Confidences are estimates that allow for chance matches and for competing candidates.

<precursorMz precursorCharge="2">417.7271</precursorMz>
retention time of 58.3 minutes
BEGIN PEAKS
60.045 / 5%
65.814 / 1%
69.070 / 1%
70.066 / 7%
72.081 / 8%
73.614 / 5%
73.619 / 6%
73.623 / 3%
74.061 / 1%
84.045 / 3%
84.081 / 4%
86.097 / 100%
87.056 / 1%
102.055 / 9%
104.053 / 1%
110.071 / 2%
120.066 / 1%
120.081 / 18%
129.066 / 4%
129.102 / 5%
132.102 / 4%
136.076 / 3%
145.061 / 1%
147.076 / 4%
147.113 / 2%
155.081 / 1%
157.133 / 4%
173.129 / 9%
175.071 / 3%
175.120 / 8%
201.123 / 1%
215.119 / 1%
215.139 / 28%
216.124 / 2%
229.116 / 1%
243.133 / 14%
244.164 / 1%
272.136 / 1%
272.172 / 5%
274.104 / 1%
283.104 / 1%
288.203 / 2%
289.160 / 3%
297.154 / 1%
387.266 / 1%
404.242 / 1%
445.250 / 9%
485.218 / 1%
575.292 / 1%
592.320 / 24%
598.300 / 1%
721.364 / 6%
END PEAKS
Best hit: IEFGVNR
Probability: 99%
Other candidates: none
Modifications: none
Theoretical neutral mass: 833.4396 Da
Precursor error: +0.1 ppm
Bonds covered: 5 of 6
Neutral mass: 833.440 Da
Order not shown by the fragments: G4-V5
Assigned peaks:
86.097 imm(L/I)
215.139 a2
592.320 y5
120.081 imm(F)
243.133 b2
102.055 imm(E)
445.250 y4
175.120 y1
72.081 imm(V)
721.364 y6
84.045 imm(E-H2O)
289.160 y2
575.292 y5-NH3
272.136 y2-NH3
87.056 imm(N)

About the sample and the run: Taxon: Nematostella vectensis. Proteins were proteolysed with trypsin. Data were collected with HCD fragmentation on Q Exactive.